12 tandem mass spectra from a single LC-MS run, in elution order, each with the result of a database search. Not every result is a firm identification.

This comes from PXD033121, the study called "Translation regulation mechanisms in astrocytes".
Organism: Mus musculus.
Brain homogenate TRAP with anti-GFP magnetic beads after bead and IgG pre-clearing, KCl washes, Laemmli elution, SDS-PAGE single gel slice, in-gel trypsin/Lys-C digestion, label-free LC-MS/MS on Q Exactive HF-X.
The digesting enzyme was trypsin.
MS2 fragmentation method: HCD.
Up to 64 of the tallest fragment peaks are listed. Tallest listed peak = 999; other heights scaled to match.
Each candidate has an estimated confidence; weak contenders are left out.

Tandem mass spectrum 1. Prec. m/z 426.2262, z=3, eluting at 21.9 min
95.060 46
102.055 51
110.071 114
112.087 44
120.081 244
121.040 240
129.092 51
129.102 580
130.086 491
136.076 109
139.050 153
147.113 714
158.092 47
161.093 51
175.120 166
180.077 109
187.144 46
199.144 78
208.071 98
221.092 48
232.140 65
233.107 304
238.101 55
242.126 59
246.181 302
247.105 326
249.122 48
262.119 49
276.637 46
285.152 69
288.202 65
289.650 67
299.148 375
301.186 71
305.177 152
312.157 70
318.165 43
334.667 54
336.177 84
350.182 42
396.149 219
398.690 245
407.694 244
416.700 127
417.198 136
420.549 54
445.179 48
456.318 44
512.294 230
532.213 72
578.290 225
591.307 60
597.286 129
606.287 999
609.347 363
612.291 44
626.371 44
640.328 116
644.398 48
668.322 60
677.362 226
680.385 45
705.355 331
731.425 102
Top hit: [Acetyl]-RHFNAPSHIR (favoured)
Matched peaks: 299.148 -> b4++ | 609.347 -> y5 | 120.081 -> immonium F | 512.294 -> y4 | 175.120 -> y1 | 305.177 -> y5++ | 597.286 -> b4 | 640.328 -> a5 | 110.071 -> immonium H | 336.177 -> b2 | 288.202 -> y2 | 668.322 -> b5 | 242.126 -> b3++ | 420.549 -> prec-NH3+++ | 334.667 -> b5++ | 158.092 -> y1-NH3 | 680.385 -> y6 | 112.087 -> immonium R-NH3 | 318.165 -> b2-H2O

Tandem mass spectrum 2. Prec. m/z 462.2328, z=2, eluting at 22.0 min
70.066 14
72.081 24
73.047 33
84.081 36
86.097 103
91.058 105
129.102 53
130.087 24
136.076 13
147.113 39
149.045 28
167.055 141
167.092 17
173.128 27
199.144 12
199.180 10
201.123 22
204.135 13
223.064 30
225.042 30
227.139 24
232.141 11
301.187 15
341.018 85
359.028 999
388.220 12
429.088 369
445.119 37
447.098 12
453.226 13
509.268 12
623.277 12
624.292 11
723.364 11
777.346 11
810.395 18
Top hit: [Acetyl]-TPASHSPGK (uncertain)
Matched peaks: 129.102 -> y1-H2O | 147.113 -> y1 | 84.081 -> immonium K-NH3 | 130.087 -> y1-NH3 | 301.187 -> y3 | 70.066 -> immonium P | 453.226 -> prec-H2O++ | 204.135 -> y2 | 388.220 -> y4 | 623.277 -> b6 | 777.346 -> b8

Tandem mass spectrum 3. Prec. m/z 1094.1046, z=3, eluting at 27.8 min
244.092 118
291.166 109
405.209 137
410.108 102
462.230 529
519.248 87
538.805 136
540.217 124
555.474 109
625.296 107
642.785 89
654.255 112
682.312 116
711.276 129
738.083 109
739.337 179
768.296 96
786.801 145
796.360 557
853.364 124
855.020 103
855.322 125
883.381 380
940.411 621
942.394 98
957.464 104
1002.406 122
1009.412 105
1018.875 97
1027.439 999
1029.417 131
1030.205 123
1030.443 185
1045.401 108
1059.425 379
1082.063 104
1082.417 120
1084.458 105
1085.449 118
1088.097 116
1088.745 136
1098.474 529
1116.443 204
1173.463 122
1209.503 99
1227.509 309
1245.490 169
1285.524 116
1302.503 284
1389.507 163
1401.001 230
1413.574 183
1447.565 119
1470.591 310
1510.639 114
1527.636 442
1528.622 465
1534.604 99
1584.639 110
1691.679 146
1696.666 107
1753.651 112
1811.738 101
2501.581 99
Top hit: GGSGGSHGGGSGFGGE[Carbamidomethyl]SGGSYGGGEEASGSGGGYGGGSGK (outside chance) / GGSGGSH[Carbamidomethyl]GGGSGFGGESGGSYGGGEEASGSGGGYGGGSGK (outside chance) / GGSGGSHGGGSGFGGESGGSYGGGE[Carbamidomethyl]EASGSGGGYGGGSGK (outside chance) / [Carbamidomethyl]-GGSGGSHGGGSGFGGESGGSYGGGEEASGSGGGYGGGSGK (outside chance)
The peaks do not settle the modification site.
Matched peaks for the first candidate: 1027.439 -> y13 | 940.411 -> y12 | 796.360 -> y10 | 1098.474 -> y14 | 462.230 -> y6 | 1527.636 -> y19 | 883.381 -> y11 | 1059.425 -> b14 | 1470.591 -> y18 | 1227.509 -> y15 | 1302.503 -> b16 | 1116.443 -> b15 | 1413.574 -> y17 | 739.337 -> y9 | 786.801 -> b20-H2O++ | 405.209 -> y5 | 711.276 -> b10 | 855.322 -> b12 | 540.217 -> b7 | 1002.406 -> b13 | 244.092 -> int GE[Carbamidomethyl] | 1088.097 -> prec-H2O+++ | 1285.524 -> y30++ | 682.312 -> y8 | 654.255 -> b9 | 1753.651 -> b21 | 291.166 -> y3 | 625.296 -> y7 | 1209.503 -> y15-H2O

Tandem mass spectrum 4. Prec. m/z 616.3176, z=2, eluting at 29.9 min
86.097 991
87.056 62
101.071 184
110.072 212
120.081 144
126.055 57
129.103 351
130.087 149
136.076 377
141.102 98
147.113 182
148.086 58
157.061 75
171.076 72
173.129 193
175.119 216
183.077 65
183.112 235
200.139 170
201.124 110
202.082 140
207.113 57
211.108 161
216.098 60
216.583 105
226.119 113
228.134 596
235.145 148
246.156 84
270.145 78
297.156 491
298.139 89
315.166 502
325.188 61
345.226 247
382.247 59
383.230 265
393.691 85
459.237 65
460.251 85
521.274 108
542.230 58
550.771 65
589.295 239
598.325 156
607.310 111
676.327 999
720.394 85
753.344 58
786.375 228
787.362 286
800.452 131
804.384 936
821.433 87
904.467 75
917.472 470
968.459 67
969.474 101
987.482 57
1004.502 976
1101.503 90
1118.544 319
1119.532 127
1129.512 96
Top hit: QSVIQQSAQDK (outside chance) / QVSIE[Carbamidomethyl]EGERK (outside chance) / QVSIEEGE[Carbamidomethyl]RK (outside chance) / QVSIEE[Carbamidomethyl]GERK (outside chance)
Matched peaks for the first candidate: 676.327 -> y6 | 86.097 -> immonium L/I | 804.384 -> y7 | 315.166 -> b3 | 297.156 -> b3-H2O | 917.472 -> y8 | 129.103 -> y1-H2O | 787.362 -> y7-NH3 | 786.375 -> y7-H2O | 101.071 -> a1 | 147.113 -> y1 | 130.087 -> y1-NH3 | 607.310 -> prec-H2O++ | 298.139 -> b3-NH3 | 393.691 -> y7-H2O++ | 459.237 -> y8++ | 216.098 -> b2

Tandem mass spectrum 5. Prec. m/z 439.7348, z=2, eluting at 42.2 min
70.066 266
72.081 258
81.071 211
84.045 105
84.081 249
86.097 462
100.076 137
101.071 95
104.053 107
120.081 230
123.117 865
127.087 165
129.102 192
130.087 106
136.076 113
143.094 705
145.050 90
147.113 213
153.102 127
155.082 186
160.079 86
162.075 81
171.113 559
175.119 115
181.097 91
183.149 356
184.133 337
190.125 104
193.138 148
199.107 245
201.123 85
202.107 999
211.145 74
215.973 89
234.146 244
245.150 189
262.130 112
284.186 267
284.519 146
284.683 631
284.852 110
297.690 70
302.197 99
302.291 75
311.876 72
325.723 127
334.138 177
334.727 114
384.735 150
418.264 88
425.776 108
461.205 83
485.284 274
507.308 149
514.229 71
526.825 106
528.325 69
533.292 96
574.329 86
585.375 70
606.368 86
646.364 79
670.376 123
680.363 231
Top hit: [Delta:H(2)C(2)]-ATFDAISK (favoured)
Matched peaks: 171.113 -> a2 | 86.097 -> immonium L/I | 70.066 -> a1 | 84.081 -> immonium K-NH3 | 199.107 -> b2 | 234.146 -> y2 | 680.363 -> y6 | 120.081 -> immonium F | 147.113 -> y1 | 129.102 -> y1-H2O | 334.138 -> int FDA | 130.087 -> y1-NH3 | 533.292 -> y5 | 181.097 -> b2-H2O | 418.264 -> y4 | 201.123 -> y4-NH3++ | 461.205 -> b4 | 514.229 -> b5-H2O

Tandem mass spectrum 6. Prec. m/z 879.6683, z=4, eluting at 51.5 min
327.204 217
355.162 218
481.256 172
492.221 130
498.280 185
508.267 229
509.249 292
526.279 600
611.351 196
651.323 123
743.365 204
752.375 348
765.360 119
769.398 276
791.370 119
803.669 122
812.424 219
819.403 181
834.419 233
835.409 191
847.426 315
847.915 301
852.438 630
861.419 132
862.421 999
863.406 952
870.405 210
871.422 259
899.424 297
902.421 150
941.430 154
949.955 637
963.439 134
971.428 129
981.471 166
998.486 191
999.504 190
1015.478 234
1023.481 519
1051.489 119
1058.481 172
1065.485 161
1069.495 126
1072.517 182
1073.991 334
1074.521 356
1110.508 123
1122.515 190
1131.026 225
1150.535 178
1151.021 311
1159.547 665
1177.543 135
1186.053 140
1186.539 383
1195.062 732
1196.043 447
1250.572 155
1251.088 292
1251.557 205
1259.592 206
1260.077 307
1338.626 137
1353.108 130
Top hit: LNVQK[Formyl]SNWEAGNTFTC[Carbamidomethyl]SVLHEGLHNHHTEK (favoured) / LNVQKS[Formyl]NWEAGNTFTC[Carbamidomethyl]SVLHEGLHNHHTEK (outside chance)
The peaks do not settle the modification site.
Matched peaks for the first candidate: 1195.062 -> y21++ | 1159.547 -> y20++ | 949.955 -> y16++ | 1023.481 -> y17++ | 1186.539 -> y21-NH3++ | 1073.991 -> y18++ | 1151.021 -> y20-NH3++ | 899.424 -> y15++ | 1251.088 -> b22++ | 508.267 -> y8++ | 1131.026 -> y19++ | 812.424 -> b7 | 327.204 -> b3 | 1259.592 -> y22++ | 611.351 -> b5 | 998.486 -> b8 | 1122.515 -> y19-NH3++ | 1072.517 -> y9 | 819.403 -> y14++ | 1150.535 -> y20-H2O++ | 981.471 -> b8-NH3 | 1065.485 -> y18-NH3++ | 1250.572 -> y22-H2O++ | 941.430 -> y16-NH3++ | 902.421 -> y7 | 1186.053 -> y21-H2O++ | 1338.626 -> y11 | 651.323 -> y5 | 1110.508 -> b9-NH3 | 765.360 -> y6

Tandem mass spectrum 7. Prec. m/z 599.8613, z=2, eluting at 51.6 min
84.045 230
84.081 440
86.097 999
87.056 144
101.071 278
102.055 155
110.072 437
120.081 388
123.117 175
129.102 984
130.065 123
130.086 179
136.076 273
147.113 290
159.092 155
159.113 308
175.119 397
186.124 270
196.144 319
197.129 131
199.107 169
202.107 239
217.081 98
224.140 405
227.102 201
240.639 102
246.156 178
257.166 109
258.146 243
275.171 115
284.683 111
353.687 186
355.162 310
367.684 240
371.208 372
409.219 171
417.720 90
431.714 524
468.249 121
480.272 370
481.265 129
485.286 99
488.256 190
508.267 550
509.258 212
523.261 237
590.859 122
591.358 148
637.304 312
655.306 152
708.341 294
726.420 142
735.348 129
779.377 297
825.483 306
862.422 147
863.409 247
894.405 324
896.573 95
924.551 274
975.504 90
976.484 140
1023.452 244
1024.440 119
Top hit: no confident match

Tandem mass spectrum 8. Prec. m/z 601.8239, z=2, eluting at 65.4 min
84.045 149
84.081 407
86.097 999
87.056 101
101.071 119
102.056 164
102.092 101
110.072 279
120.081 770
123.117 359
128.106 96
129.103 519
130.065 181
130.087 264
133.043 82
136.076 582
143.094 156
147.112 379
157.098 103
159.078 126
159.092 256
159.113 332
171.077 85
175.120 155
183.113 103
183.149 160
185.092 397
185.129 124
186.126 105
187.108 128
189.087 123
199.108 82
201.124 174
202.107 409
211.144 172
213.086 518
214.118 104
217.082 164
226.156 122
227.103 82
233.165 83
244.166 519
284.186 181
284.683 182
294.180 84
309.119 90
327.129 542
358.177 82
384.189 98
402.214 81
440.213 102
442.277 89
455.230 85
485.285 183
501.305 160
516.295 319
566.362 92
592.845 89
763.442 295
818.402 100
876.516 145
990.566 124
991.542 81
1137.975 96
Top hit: [Delta:H(2)C(2)]-DANLYVSGLPK (probable)
Mods: an acetaldehyde adduct on the N-terminus | Calculated monoisotopic mass: 1201.6343 Da
Matched peaks: 86.097 -> immonium L/I | 136.076 -> immonium Y | 327.129 -> b3 | 129.103 -> y1-H2O | 244.166 -> y2 | 213.086 -> b2 | 84.081 -> immonium K-NH3 | 185.092 -> a2 | 147.112 -> y1 | 130.087 -> y1-NH3 | 501.305 -> y5 | 876.516 -> y8 | 990.566 -> y9 | 226.156 -> y2-H2O | 440.213 -> b4 | 87.056 -> immonium N | 309.119 -> b3-H2O

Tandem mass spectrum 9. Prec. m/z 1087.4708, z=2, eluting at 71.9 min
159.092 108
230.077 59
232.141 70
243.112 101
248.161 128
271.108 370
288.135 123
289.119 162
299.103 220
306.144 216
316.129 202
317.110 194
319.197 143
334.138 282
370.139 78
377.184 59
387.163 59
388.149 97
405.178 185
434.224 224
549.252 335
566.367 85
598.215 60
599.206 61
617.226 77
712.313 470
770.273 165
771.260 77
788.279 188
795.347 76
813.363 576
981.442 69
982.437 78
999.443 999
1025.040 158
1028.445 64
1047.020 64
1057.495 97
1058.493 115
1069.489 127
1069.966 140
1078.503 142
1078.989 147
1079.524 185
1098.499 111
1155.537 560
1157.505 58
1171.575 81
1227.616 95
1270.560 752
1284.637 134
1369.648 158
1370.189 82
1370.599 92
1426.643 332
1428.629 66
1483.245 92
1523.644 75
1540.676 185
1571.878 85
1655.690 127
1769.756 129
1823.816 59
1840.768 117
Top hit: no reliable match

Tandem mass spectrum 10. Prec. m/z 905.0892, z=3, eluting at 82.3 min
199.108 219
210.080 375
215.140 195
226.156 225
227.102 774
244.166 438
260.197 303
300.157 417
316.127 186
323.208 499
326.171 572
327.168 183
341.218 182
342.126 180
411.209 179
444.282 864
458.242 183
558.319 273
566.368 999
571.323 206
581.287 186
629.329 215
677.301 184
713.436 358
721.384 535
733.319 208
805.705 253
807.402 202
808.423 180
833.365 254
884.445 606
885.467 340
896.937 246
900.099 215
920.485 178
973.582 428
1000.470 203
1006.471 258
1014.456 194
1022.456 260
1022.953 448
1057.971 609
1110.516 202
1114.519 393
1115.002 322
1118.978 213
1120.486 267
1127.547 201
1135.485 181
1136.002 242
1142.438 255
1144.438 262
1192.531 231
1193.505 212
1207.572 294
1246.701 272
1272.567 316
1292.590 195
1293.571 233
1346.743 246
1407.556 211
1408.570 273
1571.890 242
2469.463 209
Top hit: GLEWLAHIWWDDDKYY[Phospho]NPALK (uncertain) / GLEWLAHIWWDDDKY[Phospho]YNPALK (uncertain)
The peaks do not settle the modification site.
Matched peaks for the first candidate: 1057.971 -> y16++ | 1022.953 -> y15++ M+1 | 300.157 -> b3 | 1114.519 -> y17++ | 260.197 -> y2 | 1207.572 -> y18++ | 1022.456 -> y15++ | 807.402 -> b7 | 920.485 -> b8

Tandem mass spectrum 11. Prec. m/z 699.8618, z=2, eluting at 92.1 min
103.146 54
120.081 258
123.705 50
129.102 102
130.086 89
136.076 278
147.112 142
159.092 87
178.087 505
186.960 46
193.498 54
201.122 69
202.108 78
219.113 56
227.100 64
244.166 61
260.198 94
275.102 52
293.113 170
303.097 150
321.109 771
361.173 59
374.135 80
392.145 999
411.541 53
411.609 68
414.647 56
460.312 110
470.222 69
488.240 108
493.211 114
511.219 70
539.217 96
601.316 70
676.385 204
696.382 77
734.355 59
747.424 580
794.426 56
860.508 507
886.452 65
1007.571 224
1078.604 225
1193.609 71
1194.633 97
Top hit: [Acetyl]-YDAFLASESLIK (favoured)
Matched peaks: 392.145 -> b3 | 321.109 -> b2 | 747.424 -> y7 | 860.508 -> y8 | 178.087 -> a1 | 136.076 -> immonium Y | 120.081 -> immonium F | 1078.604 -> y10 | 1007.571 -> y9 | 676.385 -> y6 | 293.113 -> a2 | 303.097 -> b2-H2O | 147.112 -> y1 | 460.312 -> y4 | 129.102 -> y1-H2O | 539.217 -> b4 | 260.198 -> y2 | 130.086 -> y1-NH3 | 374.135 -> b3-H2O | 511.219 -> a4 | 201.122 -> int SL | 219.113 -> int AF

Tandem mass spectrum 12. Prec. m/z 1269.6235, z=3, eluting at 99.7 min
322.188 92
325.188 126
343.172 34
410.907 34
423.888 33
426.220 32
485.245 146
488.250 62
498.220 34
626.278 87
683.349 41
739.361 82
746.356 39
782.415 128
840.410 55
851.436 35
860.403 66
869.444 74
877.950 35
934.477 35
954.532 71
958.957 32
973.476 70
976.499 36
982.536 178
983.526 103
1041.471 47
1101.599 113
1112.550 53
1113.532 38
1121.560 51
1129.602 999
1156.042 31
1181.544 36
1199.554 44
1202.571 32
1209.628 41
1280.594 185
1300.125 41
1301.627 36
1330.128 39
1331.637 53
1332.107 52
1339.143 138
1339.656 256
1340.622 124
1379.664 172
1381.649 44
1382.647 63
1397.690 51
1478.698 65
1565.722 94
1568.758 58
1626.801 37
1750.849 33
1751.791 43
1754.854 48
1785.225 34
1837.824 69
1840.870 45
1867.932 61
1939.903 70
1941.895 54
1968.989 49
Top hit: DFKKEQGTLTGMNETSATLIAAPQNFT[Phospho]PSM[Oxidation]ILQK (uncertain) / DFKKEQGTLTGMNETSATLIAAPQNFTPS[Phospho]M[Oxidation]ILQK (outside chance)
The peaks do not settle the modification site.
Matched peaks for the first candidate: 1939.903 -> b18 | 1867.932 -> y16 | 1397.690 -> b26++ | 1968.989 -> y17 | 1754.854 -> y15 | 1330.128 -> y24++ | 1301.627 -> y23++